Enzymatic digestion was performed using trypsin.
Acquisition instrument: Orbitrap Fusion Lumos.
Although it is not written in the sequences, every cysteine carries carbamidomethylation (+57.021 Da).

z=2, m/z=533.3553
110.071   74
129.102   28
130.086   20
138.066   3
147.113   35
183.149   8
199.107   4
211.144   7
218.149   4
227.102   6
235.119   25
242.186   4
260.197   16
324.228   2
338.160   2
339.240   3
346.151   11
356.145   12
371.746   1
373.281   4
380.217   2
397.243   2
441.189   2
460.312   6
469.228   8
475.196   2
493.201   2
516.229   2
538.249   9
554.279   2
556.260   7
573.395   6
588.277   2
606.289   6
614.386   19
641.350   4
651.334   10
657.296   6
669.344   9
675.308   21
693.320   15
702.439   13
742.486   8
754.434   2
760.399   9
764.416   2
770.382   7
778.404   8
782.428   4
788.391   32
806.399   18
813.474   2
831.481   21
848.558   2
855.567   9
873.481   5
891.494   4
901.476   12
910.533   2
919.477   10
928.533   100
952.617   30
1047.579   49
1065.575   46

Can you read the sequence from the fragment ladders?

The precursor appears at m/z 533.3553 with charge 2+; its neutral mass is 1064.696 Da.

y-ion series, C-terminus onward, starting at 19.018 (water plus a proton):
y1 147.113: +128.095 = K
y2 218.149: +71.036 = A
y ion 614.386: +396.237 = an unassigned stretch
y ion 742.486: +128.100 = K
y ion 855.567: +113.081 = L/I
y ion 952.617: +97.050 = P
From the end of the y ladder to the whole peptide (MH+): 113.09 = L/I

b ions, from the N-terminus, starting at a proton (1.007):
b2 211.144: +210.137 = a gap consistent with L/I + P
b3 324.228: +113.084 = L/I
b ion 848.558: +524.330 = an unassigned stretch
From the final b ion to the whole peptide (MH+ minus water): 199.13 = a gap consistent with A + K

That gives LPLK<396.237>AK; these steps do not settle the rest. L stands for leucine or isoleucine, which have the same mass.

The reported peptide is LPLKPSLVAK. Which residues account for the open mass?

396.237 Da is PSLV, whose residues add up to 396.237.
The peptide's calculated mass is 1064.696 Da.

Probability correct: 0.99
Fragment matches: y1 = 147.113 | y9 = 952.617 | y1-H2O = 129.102 | y1-NH3 = 130.086 | y6 = 614.386 | y8 = 855.567 | y7 = 742.486 | a2 = 183.149 | b2 = 211.144 | y2 = 218.149 | b8 = 848.558 | b3 = 324.228 | y7++ = 371.746